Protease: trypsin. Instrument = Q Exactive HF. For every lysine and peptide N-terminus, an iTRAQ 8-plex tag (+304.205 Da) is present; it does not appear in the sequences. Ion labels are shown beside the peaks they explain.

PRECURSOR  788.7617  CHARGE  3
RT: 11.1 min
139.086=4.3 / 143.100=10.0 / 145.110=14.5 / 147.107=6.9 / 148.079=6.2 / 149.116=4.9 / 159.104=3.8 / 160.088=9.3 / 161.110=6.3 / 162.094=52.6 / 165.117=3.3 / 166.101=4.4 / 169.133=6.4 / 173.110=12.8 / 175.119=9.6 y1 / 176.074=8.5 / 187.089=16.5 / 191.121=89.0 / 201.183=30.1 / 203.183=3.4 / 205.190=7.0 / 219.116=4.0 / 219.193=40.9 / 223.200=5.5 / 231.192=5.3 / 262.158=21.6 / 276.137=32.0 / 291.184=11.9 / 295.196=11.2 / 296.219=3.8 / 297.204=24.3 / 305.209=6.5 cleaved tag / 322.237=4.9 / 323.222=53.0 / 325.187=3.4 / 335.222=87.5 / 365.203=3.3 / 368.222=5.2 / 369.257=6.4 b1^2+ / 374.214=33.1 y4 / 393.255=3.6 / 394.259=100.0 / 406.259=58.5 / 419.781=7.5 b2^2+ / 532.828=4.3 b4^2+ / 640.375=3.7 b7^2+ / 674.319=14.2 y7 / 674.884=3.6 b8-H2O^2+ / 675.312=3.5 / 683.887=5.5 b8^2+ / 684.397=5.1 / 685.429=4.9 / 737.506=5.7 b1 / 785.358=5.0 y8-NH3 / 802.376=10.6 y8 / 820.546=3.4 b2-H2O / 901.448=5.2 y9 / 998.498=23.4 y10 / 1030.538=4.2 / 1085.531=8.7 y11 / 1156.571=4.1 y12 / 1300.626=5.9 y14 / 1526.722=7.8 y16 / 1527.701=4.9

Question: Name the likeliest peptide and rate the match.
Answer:
- KTPEGSASPVQGQDGAAR | secure

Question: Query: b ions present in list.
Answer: b1, b2, b4, b7 and b8.

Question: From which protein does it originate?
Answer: Mitochondrial import receptor subunit TOM70 (A0A3Q1EBJ6), residues 53 to 70.

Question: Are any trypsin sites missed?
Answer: 1 left uncut: after K1.

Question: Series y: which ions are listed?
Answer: y1, y4, y7, y8, y9, y10, y11, y12, y14 and y16.